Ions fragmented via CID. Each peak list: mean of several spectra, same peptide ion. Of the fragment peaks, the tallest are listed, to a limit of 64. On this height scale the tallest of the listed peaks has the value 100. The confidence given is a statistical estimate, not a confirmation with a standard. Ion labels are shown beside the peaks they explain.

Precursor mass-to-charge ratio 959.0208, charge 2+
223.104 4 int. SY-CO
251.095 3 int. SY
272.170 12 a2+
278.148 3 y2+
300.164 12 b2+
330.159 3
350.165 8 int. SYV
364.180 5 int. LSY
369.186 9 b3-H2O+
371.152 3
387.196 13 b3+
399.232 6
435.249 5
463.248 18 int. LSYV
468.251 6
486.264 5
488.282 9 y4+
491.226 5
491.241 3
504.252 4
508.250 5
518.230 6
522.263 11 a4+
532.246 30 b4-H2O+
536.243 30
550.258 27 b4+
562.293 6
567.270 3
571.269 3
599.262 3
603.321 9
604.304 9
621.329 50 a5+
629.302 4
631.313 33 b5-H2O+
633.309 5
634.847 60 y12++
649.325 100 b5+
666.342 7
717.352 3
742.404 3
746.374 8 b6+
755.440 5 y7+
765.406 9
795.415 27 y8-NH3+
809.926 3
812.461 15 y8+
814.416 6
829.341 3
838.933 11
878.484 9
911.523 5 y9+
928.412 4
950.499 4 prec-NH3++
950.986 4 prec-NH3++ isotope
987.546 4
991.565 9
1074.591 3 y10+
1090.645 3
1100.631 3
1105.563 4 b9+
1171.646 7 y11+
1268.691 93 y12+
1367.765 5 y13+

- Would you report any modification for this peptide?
  None to report.

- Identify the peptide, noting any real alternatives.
  WLSYVPPYVGGPLPIMK
Conf.: confident

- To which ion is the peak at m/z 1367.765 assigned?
  The peak at m/z 1367.765 comes from y13+, that is, the last 13 residues (VPPYVGGPLPIMK), charge 1+.

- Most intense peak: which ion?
  What appears at m/z 649.325 is b5+, namely the first 5 residues (WLSYV), charge 1+.